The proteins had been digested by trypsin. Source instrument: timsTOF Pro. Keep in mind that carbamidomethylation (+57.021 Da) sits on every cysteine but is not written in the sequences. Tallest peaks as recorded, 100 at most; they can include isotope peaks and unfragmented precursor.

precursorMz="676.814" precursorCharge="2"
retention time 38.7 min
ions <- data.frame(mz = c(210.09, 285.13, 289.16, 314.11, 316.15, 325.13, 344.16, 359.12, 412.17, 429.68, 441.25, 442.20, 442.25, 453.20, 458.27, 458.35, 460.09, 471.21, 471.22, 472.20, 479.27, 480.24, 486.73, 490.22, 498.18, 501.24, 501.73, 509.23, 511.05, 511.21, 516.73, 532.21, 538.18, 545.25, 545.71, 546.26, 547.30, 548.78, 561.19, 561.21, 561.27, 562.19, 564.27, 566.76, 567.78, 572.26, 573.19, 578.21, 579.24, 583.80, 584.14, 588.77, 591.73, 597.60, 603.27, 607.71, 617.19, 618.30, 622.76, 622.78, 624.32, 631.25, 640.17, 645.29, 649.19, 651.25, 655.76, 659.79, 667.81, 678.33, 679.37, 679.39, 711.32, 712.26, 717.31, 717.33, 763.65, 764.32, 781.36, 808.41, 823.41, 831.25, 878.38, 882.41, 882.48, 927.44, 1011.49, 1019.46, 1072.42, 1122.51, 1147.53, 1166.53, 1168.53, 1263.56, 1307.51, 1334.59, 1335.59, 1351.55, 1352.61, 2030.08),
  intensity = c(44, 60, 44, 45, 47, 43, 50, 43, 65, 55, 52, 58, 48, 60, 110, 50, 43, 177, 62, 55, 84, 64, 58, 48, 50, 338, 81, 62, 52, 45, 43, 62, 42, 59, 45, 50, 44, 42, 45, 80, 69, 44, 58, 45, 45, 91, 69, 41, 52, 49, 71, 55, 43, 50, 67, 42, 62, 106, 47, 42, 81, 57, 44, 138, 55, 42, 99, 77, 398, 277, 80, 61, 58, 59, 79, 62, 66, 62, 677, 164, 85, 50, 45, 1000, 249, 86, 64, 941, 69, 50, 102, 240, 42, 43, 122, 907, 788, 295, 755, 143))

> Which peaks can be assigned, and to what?
y4: 458.27
y5: 618.30
y6: 781.36
y7: 882.41
y8: 1019.46
y9: 1166.53
b3: 471.21
b4: 572.26
y8-H2O 2+: 501.24
b3-H2O: 453.20
b5-H2O: 717.31
prec-H2O 2+: 667.81
prec: 1352.61
y8-H2O 2+ iso1: 501.73

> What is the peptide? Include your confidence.
WFHTYCPSVR (near certain)

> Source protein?
Hexosyltransferase (b3gnt7, A0A8D0AYR9, Sander lucioperca), residues 242 to 251.